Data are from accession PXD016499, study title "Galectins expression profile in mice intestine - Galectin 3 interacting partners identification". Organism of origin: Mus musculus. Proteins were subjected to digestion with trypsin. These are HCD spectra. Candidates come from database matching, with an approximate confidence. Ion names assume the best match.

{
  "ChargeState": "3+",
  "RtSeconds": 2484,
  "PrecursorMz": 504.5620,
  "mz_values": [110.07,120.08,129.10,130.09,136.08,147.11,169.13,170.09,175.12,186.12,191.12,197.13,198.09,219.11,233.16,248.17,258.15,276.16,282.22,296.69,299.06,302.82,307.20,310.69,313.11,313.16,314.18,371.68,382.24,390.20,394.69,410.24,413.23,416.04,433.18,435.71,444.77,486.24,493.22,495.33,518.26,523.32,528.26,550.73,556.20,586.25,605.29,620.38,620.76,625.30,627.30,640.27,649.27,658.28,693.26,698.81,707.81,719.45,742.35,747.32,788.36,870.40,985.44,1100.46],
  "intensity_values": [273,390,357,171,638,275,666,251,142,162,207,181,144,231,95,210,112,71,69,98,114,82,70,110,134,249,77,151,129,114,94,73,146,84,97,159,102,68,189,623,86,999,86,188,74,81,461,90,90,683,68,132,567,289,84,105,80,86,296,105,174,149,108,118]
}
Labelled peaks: 110.07 imm. H; 129.10 y1-H2O; 130.09 y1-NH3; 147.11 y1; 169.13 a2; 197.13 b2; 258.15 y2-H2O; 276.16 y2; 371.68 y6++; 390.20 y3; 435.71 y8++; 493.22 y9++; 518.26 y4; 550.73 y10++; 586.25 y11++; 605.29 y5; 620.76 y12-H2O++; 649.27 y13-H2O++; 658.28 y13++; 698.81 y14-H2O++; 707.81 y14++; 742.35 y6; 870.40 y8; 985.44 y9; 1100.46 y10
Best hit: PVGSADDGAHSQNEK (confidence 0.99)
Molecular formula: C60H94N20O26 | Mass error: -0.4 ppm | Intensity explained: 42% | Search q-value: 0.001 | From protein: Cytosolic non-specific dipeptidase (Cndp2, Q9D1A2) | Residues: 436-450 | Protein's organism: Mus musculus | Termini: one end was not made by the enzyme | Order not fixed by the main ion series: G3-S4, G8-A9